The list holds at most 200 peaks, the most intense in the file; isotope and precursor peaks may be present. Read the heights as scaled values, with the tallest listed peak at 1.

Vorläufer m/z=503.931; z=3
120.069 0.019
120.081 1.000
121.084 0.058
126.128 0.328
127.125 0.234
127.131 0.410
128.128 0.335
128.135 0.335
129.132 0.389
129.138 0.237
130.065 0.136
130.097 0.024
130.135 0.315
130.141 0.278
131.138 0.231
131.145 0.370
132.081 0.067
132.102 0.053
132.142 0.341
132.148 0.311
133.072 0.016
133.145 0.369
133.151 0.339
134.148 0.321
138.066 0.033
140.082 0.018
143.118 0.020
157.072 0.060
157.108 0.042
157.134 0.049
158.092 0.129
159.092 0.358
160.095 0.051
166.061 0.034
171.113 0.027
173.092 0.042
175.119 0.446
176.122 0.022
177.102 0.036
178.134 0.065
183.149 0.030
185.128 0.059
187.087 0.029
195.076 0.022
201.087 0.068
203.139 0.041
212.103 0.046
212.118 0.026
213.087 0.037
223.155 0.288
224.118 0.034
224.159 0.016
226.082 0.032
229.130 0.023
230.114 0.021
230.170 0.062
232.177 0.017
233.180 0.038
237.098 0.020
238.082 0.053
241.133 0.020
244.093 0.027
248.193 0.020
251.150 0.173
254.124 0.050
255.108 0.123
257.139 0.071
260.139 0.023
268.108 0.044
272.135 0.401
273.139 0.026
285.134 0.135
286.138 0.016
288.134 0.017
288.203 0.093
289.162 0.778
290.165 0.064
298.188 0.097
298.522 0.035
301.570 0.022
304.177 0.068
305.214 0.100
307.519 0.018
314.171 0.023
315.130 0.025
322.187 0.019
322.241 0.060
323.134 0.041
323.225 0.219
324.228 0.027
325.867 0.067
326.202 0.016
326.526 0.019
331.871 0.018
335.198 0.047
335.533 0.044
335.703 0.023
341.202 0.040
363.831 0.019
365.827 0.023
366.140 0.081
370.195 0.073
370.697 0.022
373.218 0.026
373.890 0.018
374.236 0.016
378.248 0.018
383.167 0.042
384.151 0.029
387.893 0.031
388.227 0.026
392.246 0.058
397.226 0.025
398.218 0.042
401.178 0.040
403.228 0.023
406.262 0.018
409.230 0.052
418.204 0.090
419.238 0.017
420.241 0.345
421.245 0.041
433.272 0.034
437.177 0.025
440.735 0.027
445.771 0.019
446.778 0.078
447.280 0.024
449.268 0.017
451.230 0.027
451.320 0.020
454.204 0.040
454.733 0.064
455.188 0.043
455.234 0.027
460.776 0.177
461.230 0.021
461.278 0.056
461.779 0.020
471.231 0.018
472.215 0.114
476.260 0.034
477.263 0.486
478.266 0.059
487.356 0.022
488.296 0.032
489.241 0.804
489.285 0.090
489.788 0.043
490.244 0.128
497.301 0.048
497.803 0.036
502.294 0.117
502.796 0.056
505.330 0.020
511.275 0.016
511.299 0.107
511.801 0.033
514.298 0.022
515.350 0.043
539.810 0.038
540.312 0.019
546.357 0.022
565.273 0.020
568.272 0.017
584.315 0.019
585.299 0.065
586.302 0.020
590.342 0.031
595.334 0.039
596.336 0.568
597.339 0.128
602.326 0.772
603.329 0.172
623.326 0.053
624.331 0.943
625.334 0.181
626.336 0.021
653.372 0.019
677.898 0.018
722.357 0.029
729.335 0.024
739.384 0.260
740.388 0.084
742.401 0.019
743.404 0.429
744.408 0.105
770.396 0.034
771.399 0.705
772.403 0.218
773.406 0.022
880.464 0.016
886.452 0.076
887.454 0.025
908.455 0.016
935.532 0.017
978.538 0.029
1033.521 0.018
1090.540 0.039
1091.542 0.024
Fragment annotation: 175.119 -> y1 +R, 289.162 -> y2 +N, 418.204 -> y3 +E, 489.241 -> y4 +A, 602.326 -> y5 +I, 739.384 -> y6 +H, 370.195 -> y6++, 886.452 -> y7 +F, 1033.521 -> y8 +F, 1090.540 -> y9 +G, 420.241 -> b1 +[TMTpro]-D, 477.263 -> b2 +G, 624.331 -> b3 +F, 771.399 -> b4 +F, 908.455 -> b5 +H, 454.733 -> b5++, 511.275 -> b6++ +I, 157.108 -> y1-H2O, 158.092 -> y1-NH3, 272.135 -> y2-NH3, 401.178 -> y3-NH3, 471.231 -> y4-H2O, 472.215 -> y4-NH3, 584.315 -> y5-H2O, 585.299 -> y5-NH3, 722.357 -> y6-NH3, 392.246 -> a1, 449.268 -> a2, 596.336 -> a3, 743.404 -> a4, 880.464 -> a5, 157.134 -> int IA-CO, 173.092 -> int AE-CO, 185.128 -> int IA, 201.087 -> int AE, 223.155 -> int HI-CO, 226.082 -> int EN-H2O, 244.093 -> int EN, 251.150 -> int HI, 257.139 -> int FH-CO, 285.134 -> int FH, 314.171 -> int IAE, 315.130 -> int AEN, 322.187 -> int HIA, 398.218 -> int FHI, 451.230 -> int HIAE, 120.081 -> imm F, 305.214 -> cleaved tag, 126.128 -> reporter ion, 127.125 -> reporter ion, 127.131 -> reporter ion, 128.128 -> reporter ion, 128.135 -> reporter ion, 129.132 -> reporter ion, 129.138 -> reporter ion, 130.135 -> reporter ion, 130.141 -> reporter ion, 131.138 -> reporter ion, 131.145 -> reporter ion, 132.142 -> reporter ion, 132.148 -> reporter ion, 133.145 -> reporter ion, 133.151 -> reporter ion, 134.148 -> reporter ion, 121.084 -> imm F iso1, 176.122 -> y1 iso1, 224.159 -> int HI-CO iso1, 273.139 -> y2-NH3 iso1, 286.138 -> int FH iso1, 290.165 -> y2 iso1, 370.697 -> y6++ iso1, 421.245 -> b1 iso1, 455.234 -> b5++ iso1, 478.266 -> b2 iso1, 490.244 -> y4 iso1, 586.302 -> y5-NH3 iso1, 597.339 -> a3 iso1, 603.329 -> y5 iso1, 625.334 -> b3 iso1, 626.336 -> b3 iso2, 740.388 -> y6 iso1, 744.408 -> a4 iso1, 772.403 -> b4 iso1, 773.406 -> b4 iso2, 887.454 -> y7 iso1, 1091.542 -> y9 iso1
Leading candidate: [TMTpro]-DGFFHIAENR - 0.99
Elemental formula: C62[13C]7H101N17[15N]2O19 | Bond coverage: 9 of 9 | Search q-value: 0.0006 | Neutral mass: 1508.771 Da | Residues the ladder does not order: none

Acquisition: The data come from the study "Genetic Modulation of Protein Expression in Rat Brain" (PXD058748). The analysed material came from Rattus norvegicus. Sample conditions: material: whole brain. Proteins were proteolysed with trypsin. For these measurements the instrument was Orbitrap Fusion and fragmentation was done by HCD.